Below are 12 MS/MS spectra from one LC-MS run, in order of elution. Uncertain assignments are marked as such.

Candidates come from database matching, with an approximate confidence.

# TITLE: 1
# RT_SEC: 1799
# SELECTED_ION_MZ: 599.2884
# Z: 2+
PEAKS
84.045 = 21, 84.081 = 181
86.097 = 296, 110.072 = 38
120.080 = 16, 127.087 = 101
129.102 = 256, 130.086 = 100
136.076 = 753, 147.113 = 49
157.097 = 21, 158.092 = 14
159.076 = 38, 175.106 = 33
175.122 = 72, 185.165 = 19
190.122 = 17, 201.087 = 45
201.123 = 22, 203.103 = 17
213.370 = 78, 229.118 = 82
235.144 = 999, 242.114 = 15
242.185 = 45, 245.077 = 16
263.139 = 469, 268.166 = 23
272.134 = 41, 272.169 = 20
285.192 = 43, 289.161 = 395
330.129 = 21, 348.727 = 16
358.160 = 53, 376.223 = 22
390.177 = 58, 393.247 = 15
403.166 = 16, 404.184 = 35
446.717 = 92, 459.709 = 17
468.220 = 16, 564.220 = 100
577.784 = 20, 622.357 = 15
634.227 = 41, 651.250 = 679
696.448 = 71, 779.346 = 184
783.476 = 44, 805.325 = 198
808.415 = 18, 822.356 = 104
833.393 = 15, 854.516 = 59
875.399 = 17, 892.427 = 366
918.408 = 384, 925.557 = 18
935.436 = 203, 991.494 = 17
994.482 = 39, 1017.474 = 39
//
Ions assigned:
* 235.144 = a2
* 136.076 = immonium Y
* 651.250 = y5
* 263.139 = b2
* 289.161 = y2
* 918.408 = y7-NH3
* 86.097 = immonium L/I
* 935.436 = y7
* 805.325 = y6-NH3
* 822.356 = y6
* 564.220 = y4
* 175.122 = y1
* 285.192 = internal-LK[+43.0058]
* 634.227 = y5-NH3
* 272.134 = y2-NH3
* 1017.474 = y8-NH3
* 404.184 = y3
* 376.223 = b3
* 459.709 = y7-NH3^2+
* 403.166 = y6-NH3^2+
* 468.220 = y7^2+
* 158.092 = y1-NH3
Putative IDs:
1) YVLK[+43.0058]SC[+57.0215]DNR (confidence 85%)
2) other (confidence 15%)
Modifications: carbamylation on K4 and carbamidomethylation on C6
Explained intensity: 67%
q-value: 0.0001
Organism: Dreissena polymorpha

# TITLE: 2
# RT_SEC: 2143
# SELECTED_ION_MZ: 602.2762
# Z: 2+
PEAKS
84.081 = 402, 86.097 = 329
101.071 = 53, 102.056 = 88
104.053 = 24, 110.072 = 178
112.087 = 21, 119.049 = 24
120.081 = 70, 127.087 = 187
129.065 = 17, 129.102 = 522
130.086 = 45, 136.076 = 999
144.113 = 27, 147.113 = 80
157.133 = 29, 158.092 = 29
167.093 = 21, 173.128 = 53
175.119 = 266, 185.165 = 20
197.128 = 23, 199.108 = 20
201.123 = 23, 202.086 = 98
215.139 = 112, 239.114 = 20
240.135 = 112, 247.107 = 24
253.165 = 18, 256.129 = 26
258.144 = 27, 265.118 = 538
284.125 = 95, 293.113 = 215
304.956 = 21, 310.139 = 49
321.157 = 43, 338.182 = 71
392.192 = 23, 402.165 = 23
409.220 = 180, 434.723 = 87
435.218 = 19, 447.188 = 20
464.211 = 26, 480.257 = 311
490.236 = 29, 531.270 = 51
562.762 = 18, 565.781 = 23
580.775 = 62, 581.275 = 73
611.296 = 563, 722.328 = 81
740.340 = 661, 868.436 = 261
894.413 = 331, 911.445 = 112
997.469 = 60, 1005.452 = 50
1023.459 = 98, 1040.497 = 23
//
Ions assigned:
* 136.076 = immonium Y
* 740.340 = y6
* 611.296 = y5
* 265.118 = a2
* 894.413 = y7-NH3
* 480.257 = y4
* 175.119 = y1
* 293.113 = b2
* 409.220 = y3
* 911.445 = y7
* 1023.459 = y8-NH3
* 102.056 = immonium E
* 722.328 = y6-H2O
* 338.182 = y2
* 321.157 = y2-NH3
* 158.092 = y1-NH3
* 464.211 = b3
* 104.053 = immonium M
* 392.192 = y3-NH3
* 112.087 = immonium R-NH3
* 447.188 = b3-NH3
Putative IDs:
1) YEK[+43.0058]EMAAYR (confidence 90%)
Modifications: carbamylation on K3
Explained intensity: 57%
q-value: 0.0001
Organism: Dreissena polymorpha

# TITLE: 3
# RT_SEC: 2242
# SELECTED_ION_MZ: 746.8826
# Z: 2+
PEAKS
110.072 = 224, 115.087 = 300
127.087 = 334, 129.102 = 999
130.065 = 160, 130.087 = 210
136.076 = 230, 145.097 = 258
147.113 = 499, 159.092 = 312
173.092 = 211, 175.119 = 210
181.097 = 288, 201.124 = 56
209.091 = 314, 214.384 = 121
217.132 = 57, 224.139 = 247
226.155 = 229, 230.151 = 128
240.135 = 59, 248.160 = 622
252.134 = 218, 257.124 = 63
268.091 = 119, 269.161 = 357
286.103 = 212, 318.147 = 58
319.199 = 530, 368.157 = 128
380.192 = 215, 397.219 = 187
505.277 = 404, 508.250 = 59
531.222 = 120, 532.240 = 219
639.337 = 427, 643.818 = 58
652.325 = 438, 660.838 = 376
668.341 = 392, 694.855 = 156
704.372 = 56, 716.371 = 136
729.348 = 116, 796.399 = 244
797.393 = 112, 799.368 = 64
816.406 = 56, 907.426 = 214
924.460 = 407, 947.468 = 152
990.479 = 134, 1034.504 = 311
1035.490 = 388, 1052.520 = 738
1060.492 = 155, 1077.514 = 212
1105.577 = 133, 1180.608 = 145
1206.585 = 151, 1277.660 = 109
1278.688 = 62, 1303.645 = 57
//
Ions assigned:
* 129.102 = y1-H2O
* 1052.520 = y8
* 248.160 = y2
* 319.199 = y3
* 147.113 = y1
* 652.325 = y10-NH3^2+
* 924.460 = y7
* 505.277 = y4
* 668.341 = y5
* 1035.490 = y8-NH3
* 660.838 = y10^2+
* 269.161 = internal-PK[+43.0058]
* 159.092 = immonium W
* 1034.504 = y8-H2O
* 145.097 = a2
* 796.399 = y6
* 136.076 = immonium Y
* 252.134 = b3-H2O
* 907.426 = y7-NH3
* 173.092 = b2
* 130.087 = y1-NH3
* 397.219 = internal-PK[+43.0058]Q
* 1206.585 = y9-NH3
* 230.151 = y2-H2O
* 257.124 = internal-QQ
* 1303.645 = y10-NH3
* 816.406 = internal-PK[+43.0058]QQQY
Putative IDs:
1) ATPK[+43.0058]QQQYWATK (confidence 90%)
Modifications: carbamylation on K4
Explained intensity: 60%
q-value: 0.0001
Organism: Dreissena polymorpha

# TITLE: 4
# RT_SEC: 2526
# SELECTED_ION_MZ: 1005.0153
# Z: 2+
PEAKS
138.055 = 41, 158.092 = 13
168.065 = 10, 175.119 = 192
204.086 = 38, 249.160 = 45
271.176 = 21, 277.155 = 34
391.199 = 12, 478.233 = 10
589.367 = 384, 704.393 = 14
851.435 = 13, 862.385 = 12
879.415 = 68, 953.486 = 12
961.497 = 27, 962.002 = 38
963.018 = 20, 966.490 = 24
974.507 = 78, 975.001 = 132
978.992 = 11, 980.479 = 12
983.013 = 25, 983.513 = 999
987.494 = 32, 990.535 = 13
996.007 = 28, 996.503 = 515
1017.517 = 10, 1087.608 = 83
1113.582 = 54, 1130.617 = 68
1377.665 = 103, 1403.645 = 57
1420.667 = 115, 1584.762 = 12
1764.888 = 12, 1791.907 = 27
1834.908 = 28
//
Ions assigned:
* 996.503 = p-NH3^2+
* 589.367 = y5
* 175.119 = y1
* 1420.667 = b12
* 879.415 = b7
* 1130.617 = y10
* 1403.645 = b12-NH3
* 1113.582 = y10-NH3
* 249.160 = a2
* 277.155 = b2
* 1834.908 = b16
* 996.007 = p-H2O^2+
* 271.176 = y2-NH3
* 704.393 = y6
* 158.092 = y1-NH3
* 862.385 = b7-NH3
* 391.199 = b3
* 478.233 = b4
Putative IDs:
1) LYNSMNRPGTK[+43.0058]DSTLIR (confidence 40%)
2) other (confidence 60%)

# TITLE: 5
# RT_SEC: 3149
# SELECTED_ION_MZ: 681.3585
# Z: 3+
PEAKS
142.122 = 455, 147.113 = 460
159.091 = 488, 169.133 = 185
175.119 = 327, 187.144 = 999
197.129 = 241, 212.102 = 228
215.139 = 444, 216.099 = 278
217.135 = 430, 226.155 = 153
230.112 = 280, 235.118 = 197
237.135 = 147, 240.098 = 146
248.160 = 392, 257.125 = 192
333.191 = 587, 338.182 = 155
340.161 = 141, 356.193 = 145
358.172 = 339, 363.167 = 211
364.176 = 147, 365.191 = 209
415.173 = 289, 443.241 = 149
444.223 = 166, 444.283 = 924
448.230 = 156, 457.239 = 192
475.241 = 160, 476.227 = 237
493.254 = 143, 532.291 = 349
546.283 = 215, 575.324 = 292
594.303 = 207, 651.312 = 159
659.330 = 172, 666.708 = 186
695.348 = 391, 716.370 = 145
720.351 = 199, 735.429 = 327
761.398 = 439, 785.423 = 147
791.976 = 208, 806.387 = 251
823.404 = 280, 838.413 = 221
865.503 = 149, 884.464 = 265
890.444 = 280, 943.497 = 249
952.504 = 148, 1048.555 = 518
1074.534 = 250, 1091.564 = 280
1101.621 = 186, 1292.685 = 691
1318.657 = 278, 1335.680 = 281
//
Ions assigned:
* 187.144 = a2
* 333.191 = y2
* 1048.555 = b9
* 159.091 = immonium W
* 147.113 = y1
* 215.139 = b2
* 695.348 = y5
* 532.291 = y4
* 358.172 = internal-TQQ
* 1335.680 = y10
* 823.404 = y6
* 1091.564 = y8
* 1318.657 = y10-NH3
* 806.387 = y6-NH3
* 1074.534 = y8-NH3
* 197.129 = b2-H2O
* 546.283 = y8^2+
* 363.167 = internal-QYA
* 365.191 = internal-QVH
* 457.239 = internal-TQQV
* 444.223 = y3-NH3
* 443.241 = y3-H2O
* 356.193 = internal-QQV
* 493.254 = internal-QQVH
* 340.161 = internal-TQQ-H2O
Putative IDs:
1) ITQQVHPFPK[+43.0058]QYAQWK (confidence 90%)
Modifications: carbamylation on K10
Explained intensity: 44%
Organism: Dreissena polymorpha

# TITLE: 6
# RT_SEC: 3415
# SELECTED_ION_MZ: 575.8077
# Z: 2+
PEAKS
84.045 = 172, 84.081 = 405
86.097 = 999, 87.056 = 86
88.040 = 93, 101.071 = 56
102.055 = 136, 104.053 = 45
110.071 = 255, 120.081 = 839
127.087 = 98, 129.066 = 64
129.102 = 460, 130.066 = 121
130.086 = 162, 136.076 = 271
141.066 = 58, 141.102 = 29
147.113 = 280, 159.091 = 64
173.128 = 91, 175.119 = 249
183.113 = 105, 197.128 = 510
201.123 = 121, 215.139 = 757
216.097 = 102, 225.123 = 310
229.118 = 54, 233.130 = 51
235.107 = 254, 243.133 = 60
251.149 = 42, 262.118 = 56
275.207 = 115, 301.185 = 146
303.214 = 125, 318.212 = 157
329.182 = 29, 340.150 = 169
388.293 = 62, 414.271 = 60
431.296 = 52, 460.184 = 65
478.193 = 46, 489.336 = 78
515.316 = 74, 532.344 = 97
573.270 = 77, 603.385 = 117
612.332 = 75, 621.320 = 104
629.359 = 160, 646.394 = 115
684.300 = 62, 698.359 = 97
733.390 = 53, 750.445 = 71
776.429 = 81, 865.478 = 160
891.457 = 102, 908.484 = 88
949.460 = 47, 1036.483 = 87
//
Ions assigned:
* 86.097 = immonium L/I
* 120.081 = immonium F
* 215.139 = a2
* 129.102 = y1-H2O
* 84.081 = immonium K-NH3
* 225.123 = b2-H2O
* 147.113 = y1
* 84.045 = immonium E-H2O
* 340.150 = b3-H2O
* 130.086 = y1-NH3
* 629.359 = y5-NH3
* 318.212 = y2
* 301.185 = y2-NH3
* 102.055 = a1
* 201.123 = internal-LD-CO
* 646.394 = y5
* 891.457 = y7-NH3
* 216.097 = internal-NT
* 532.344 = y4
* 88.040 = immonium D
* 908.484 = y7
* 87.056 = immonium N
* 776.429 = y6-NH3
* 515.316 = y4-NH3
* 243.133 = b2
* 414.271 = y3-NH3
* 262.118 = internal-FN
* 229.118 = internal-LD
* 431.296 = y3
* 478.193 = internal-DFNT
* 329.182 = internal-NTL
Putative IDs:
1) ELDFNTLK[+43.0058]K (confidence 90%)
Modifications: carbamylation on K8
Explained intensity: 63%
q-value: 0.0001
Organism: Dreissena polymorpha

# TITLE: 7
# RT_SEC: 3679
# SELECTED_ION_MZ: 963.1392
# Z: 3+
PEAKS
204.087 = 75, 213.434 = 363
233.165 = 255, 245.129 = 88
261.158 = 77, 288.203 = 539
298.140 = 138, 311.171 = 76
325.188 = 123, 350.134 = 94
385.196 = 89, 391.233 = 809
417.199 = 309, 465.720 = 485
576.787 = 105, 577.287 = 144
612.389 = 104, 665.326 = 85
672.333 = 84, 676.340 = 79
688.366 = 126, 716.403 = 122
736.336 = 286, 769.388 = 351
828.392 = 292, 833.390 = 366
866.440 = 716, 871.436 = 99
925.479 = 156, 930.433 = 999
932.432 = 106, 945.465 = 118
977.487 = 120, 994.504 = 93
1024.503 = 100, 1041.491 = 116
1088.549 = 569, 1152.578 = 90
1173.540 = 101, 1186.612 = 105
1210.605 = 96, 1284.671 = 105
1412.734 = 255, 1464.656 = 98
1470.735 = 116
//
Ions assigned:
* 930.433 = y8
* 866.440 = y8-CH4SO
* 1088.549 = b9
* 465.720 = y8^2+
* 833.390 = y7
* 769.388 = y7-CH4SO
* 417.199 = y7^2+
* 736.336 = y6
* 1412.734 = b12
* 233.165 = a2
* 925.479 = b8
* 325.188 = internal-PVQ
* 1041.491 = y9-NH3
* 1284.671 = b11
* 1173.540 = y10
* 994.504 = y9-CH4SO
* 385.196 = y7-CH4SO^2+
* 665.326 = internal-PLSTHE
* 672.333 = y6-CH4SO
* 261.158 = b2
Putative IDs:
1) FLPLSTHEYPVQVTTDQPPPESM[+15.9949]TR picked at isotope +1 (confidence 90%)
Modifications: oxidation on M23
Explained intensity: 57%
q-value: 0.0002
Organism: Dreissena polymorpha

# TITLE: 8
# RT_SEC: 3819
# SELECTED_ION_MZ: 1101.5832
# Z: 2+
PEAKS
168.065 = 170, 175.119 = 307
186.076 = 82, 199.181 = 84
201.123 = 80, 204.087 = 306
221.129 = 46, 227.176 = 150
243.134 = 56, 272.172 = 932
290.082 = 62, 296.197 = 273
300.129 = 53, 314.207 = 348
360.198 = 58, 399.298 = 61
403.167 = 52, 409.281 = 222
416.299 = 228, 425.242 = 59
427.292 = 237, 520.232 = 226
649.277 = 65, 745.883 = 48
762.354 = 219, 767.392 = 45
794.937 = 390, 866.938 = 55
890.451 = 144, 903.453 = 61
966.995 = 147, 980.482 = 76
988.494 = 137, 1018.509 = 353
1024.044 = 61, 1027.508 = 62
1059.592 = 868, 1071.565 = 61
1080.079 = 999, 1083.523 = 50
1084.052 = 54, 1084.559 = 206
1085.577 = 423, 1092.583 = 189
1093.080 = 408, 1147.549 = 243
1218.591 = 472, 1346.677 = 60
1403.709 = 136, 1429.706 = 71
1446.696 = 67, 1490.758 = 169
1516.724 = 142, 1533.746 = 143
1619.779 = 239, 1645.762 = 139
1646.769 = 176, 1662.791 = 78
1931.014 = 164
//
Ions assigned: no assignments
Putative IDs: not identified

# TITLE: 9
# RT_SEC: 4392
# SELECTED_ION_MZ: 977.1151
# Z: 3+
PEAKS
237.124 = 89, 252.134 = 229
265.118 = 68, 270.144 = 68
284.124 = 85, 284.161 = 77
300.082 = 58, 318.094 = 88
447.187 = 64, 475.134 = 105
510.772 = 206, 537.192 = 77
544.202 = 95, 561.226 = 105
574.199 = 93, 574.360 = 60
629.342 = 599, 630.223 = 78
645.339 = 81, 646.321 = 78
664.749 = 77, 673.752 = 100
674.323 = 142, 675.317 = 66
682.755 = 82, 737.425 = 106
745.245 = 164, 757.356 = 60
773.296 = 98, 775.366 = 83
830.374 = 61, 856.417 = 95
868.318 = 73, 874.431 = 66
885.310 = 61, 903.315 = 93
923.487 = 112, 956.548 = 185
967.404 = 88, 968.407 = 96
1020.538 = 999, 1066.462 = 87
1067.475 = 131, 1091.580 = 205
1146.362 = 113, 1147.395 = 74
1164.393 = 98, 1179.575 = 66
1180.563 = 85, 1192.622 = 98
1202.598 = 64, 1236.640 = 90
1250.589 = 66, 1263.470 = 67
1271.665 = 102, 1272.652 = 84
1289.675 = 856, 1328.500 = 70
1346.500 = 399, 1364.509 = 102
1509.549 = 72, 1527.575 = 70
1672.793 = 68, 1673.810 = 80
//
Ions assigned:
* 1020.538 = y9
* 1289.675 = y12
* 1346.500 = b12-H2O
* 252.134 = internal-PTA-H2O
* 510.772 = y9^2+
* 1091.580 = y10
* 745.245 = b6
* 923.487 = y8
* 737.425 = y6
* 1271.665 = y12-H2O
* 1364.509 = b12
* 673.752 = b12-H2O^2+
* 1164.393 = b10
* 1192.622 = y11
* 903.315 = b8
* 237.124 = internal-TY-CO
* 284.124 = internal-PGE
* 1272.652 = y12-NH3
* 682.755 = b12^2+
* 645.339 = y12^2+
* 630.223 = b5
* 1509.549 = b13-H2O
* 1527.575 = b13
* 265.118 = internal-TY
* 270.144 = internal-PTA
* 1263.470 = b11
* 447.187 = internal-PGEY
* 885.310 = b8-H2O
* 574.360 = y5
Putative IDs:
1) C[+39.9949]KDNEDGTC[+57.0215]TVTYLPTAPGEYNITVK (confidence 70%)
2) other (confidence 30%)

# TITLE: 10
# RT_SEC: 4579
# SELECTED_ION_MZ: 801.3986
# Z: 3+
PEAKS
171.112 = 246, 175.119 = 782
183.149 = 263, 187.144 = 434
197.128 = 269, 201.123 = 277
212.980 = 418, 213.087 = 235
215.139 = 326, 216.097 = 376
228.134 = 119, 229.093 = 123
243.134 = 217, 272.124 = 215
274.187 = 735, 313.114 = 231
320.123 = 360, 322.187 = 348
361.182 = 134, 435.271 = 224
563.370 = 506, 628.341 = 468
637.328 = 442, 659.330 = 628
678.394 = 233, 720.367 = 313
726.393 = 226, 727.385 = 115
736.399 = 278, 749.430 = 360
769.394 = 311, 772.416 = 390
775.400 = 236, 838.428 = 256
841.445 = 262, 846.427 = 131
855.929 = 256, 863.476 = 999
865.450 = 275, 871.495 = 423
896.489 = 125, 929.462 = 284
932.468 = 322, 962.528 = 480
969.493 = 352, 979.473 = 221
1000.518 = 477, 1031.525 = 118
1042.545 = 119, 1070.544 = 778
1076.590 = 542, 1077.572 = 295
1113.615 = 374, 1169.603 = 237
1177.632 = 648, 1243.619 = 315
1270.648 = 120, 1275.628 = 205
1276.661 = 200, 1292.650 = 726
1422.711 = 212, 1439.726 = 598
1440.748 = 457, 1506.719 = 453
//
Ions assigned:
* 863.476 = y7
* 175.119 = y1
* 1292.650 = y11
* 1177.632 = y10
* 1439.726 = y12
* 1076.590 = y9
* 563.370 = y4
* 187.144 = a2
* 749.430 = y6
* 320.123 = internal-FGD
* 322.187 = y2
* 215.139 = b2
* 720.367 = y12^2+
* 929.462 = y16^2+
* 197.128 = b2-H2O
* 855.929 = y15^2+
* 678.394 = y5
* 435.271 = y3
* 272.124 = internal-GDV
* 1422.711 = y12-NH3
* 1275.628 = y11-NH3
Putative IDs:
1) LTNNTFGDVFDTNVNADKLFR picked at isotope +1 (confidence 95%)
Modifications: none
Explained intensity: 40%
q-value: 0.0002
Organism: Dreissena polymorpha

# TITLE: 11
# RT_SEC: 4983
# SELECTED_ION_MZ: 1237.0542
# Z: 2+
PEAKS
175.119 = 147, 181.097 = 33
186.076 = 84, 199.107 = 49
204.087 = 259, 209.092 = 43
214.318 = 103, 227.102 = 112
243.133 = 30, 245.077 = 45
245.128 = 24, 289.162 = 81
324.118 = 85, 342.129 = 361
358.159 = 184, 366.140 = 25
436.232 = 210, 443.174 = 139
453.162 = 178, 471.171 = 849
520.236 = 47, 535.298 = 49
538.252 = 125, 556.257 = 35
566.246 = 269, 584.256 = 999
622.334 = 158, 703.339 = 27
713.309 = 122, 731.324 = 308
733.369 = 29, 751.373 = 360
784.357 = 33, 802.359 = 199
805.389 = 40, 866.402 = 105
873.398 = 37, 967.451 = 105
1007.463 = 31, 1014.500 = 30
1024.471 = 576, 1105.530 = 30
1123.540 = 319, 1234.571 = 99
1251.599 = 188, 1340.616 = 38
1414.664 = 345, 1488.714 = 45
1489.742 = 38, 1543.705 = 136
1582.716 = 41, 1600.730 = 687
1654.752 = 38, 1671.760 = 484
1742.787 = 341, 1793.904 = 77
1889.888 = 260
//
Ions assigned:
* 584.256 = b5
* 471.171 = b4
* 1600.730 = y14
* 1024.471 = y9
* 1671.760 = y15
* 342.129 = b3
* 751.373 = y6
* 1414.664 = y12
* 1742.787 = y16
* 1123.540 = y10
* 731.324 = b6
* 566.246 = b5-H2O
* 1889.888 = y17
* 436.232 = y3
* 802.359 = b7
* 1251.599 = y11
* 358.159 = internal-DEL
* 453.162 = b4-H2O
* 622.334 = y5
* 175.119 = y1
* 1543.705 = y13
* 713.309 = b6-H2O
* 227.102 = b2
* 967.451 = y8
* 866.402 = y7
* 1234.571 = y11-NH3
* 324.118 = b3-H2O
* 289.162 = y2
* 535.298 = y4
* 199.107 = a2
* 245.077 = internal-DE
* 209.092 = b2-H2O
* 1582.716 = y14-H2O
* 1654.752 = y15-NH3
* 873.398 = b8
* 784.357 = b7-H2O
* 243.133 = internal-EL
* 1105.530 = y10-H2O
* 733.369 = y6-H2O
Putative IDs:
1) [+26.0157]-EADELFAAGEYQVGTDESVFNR (confidence 90%)
Modifications: an acetaldehyde adduct on the N-terminus
Explained intensity: 88%
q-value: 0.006
Organism: Dreissena polymorpha

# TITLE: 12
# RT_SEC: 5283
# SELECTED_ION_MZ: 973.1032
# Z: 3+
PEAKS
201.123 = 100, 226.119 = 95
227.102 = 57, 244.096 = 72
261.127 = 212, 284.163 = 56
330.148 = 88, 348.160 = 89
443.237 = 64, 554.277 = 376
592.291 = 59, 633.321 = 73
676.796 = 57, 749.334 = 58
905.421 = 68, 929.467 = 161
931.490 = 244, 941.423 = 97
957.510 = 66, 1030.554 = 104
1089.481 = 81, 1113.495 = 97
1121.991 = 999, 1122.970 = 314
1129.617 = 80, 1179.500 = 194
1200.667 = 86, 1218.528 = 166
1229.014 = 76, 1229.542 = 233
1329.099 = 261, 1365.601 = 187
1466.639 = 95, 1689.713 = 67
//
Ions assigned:
* 554.277 = y4
* 1329.099 = y22^2+
* 261.127 = b2
* 1179.500 = y19^2+
* 1365.601 = y10
* 1218.528 = y9
* 929.467 = y7
* 201.123 = internal-SI
* 1466.639 = y11
* 348.160 = b3
* 330.148 = b3-H2O
* 1089.481 = y8
* 1229.014 = y20^2+
* 633.321 = b6-CH4SO
* 443.237 = b4-H2O
* 676.796 = b12^2+
* 284.163 = b3-CH4SO
Putative IDs:
1) IM[+15.9949]SIVDPNHSGYVTFEC[+57.0215]FLDFMTR plus a sodium ion in place of a proton (+21.982 Da), site not determined (confidence 40%)
2) other (confidence 60%)

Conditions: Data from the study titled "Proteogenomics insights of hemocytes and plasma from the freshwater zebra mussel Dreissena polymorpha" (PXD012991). The sample material stems from Dreissena polymorpha. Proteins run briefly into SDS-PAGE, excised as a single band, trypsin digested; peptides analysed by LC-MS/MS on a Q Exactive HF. Proteolysis: trypsin.